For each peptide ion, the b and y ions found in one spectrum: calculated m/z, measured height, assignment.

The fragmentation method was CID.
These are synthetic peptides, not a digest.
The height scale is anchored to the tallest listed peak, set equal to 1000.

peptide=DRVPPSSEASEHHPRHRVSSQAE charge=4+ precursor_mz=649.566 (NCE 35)
234.632 | 10 <b4++>
272.135 | 40 <b2>
326.674 | 10 <b6++>
371.204 | 100 <b3>
434.188 | 10 <y4>
435.225 | 20 <y11+++>
468.257 | 20 <b4>
470.230 | 40 <b9++>
480.912 | 90 <y12+++>
509.571 | 10 <b14+++>
513.746 | 20 <b10++>
535.279 | 20 <y9++>
552.937 | 40 <y14+++>
561.605 | 30 <b15+++>
565.309 | 20 <b5>
576.616 | 140 <y15+++>
578.267 | 20 <b11++>
583.805 | 180 <y10++>
619.630 | 50 <y16+++>
652.341 | 10 <b6>
692.347 | 20 <b18+++>
710.002 | 20 <y19+++>
715.326 | 40 <b13++>
720.864 | 270 <y12++>
739.373 | 70 <b7>
742.353 | 90 <y20+++>
750.369 | 30 <b20+++>
775.376 | 30 <y21+++>
776.390 | 40 <y7>
785.385 | 120 <y13++>
793.055 | 150 <b21+++>
816.734 | 1000 <b22+++>
828.901 | 430 <y14++>
864.420 | 370 <y15++>
868.416 | 100 <b8>
913.449 | 20 <y8>
928.941 | 140 <y16++>
939.453 | 20 <b9>
972.457 | 90 <y17++>
1015.973 | 70 <y18++>
1064.499 | 20 <y19++>
1155.528 | 30 <b11>

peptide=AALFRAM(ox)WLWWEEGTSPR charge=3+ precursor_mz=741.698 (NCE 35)
272.172 | 210 <y2>
315.690 | 40 <b6++>
323.661 | 20 <y6++>
359.204 | 390 <y3>
388.183 | 20 <y7++>
403.234 | 10 <b4>
460.251 | 190 <y4>
481.222 | 290 <y8++>
482.247 | 160 <b8++>
517.273 | 550 <y5>
538.789 | 390 <b9++>
559.335 | 60 <b5>
574.262 | 320 <y9++>
630.372 | 60 <b6>
631.829 | 580 <b10++>
646.315 | 550 <y6>
723.844 | 180 <y11++>
724.868 | 580 <b11++>
775.358 | 630 <y7>
777.408 | 150 <b7>
789.390 | 760 <b12++>
797.361 | 40 <y12++>
832.880 | 50 <y13++>
853.911 | 830 <b13++>
882.422 | 300 <b14++>
910.930 | 70 <y14++>
932.946 | 1000 <b15++>
961.437 | 620 <y8>
963.487 | 210 <b8>
976.462 | 610 <b16++>
984.465 | 100 <y15++>
1024.988 | 20 <b17++>
1041.007 | 50 <y16++>
1076.571 | 430 <b9>
1147.517 | 360 <y9>
1260.601 | 20 <y10>
1262.650 | 380 <b10>
1448.730 | 50 <b11>

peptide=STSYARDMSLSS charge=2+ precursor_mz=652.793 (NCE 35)
193.082 | 40 <y2>
306.166 | 30 <y3>
393.198 | 80 <y4>
433.705 | 20 <y8++>
500.214 | 30 <b9++>
510.219 | 40 <b5>
515.237 | 30 <y9++>
524.238 | 20 <y5>
556.756 | 220 <b10++>
558.753 | 100 <y10++>
600.272 | 1000 <b11++>
609.277 | 30 <y11++>
666.321 | 50 <b6>
781.348 | 40 <b7>
795.367 | 60 <y7>
866.404 | 80 <y8>
912.388 | 260 <b8>
999.420 | 160 <b9>
1029.467 | 90 <y9>
1112.504 | 540 <b10>
1116.499 | 60 <y10>
1199.536 | 50 <b11>

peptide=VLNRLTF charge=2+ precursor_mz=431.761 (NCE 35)
166.086 | 420 <y1>
213.160 | 290 <b2>
242.156 | 40 <b4++>
267.134 | 270 <y2>
298.698 | 30 <b5++>
327.203 | 30 <b3>
349.221 | 230 <b6++>
380.218 | 30 <y3>
382.227 | 40 <y6++>
483.304 | 60 <b4>
536.319 | 40 <y4>
596.388 | 330 <b5>
650.362 | 1000 <y5>
697.436 | 740 <b6>
763.446 | 80 <y6>

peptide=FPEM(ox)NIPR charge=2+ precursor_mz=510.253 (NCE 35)
175.119 | 20 <y1>
245.128 | 50 <b2>
272.172 | 240 <y2>
374.171 | 40 <b3>
385.256 | 30 <y3>
388.192 | 20 <y6++>
436.718 | 1000 <y7++>
499.299 | 130 <y4>
635.249 | 130 <b5>
646.334 | 90 <y5>
748.333 | 60 <b6>
775.377 | 190 <y6>
845.386 | 30 <b7>
872.429 | 50 <y7>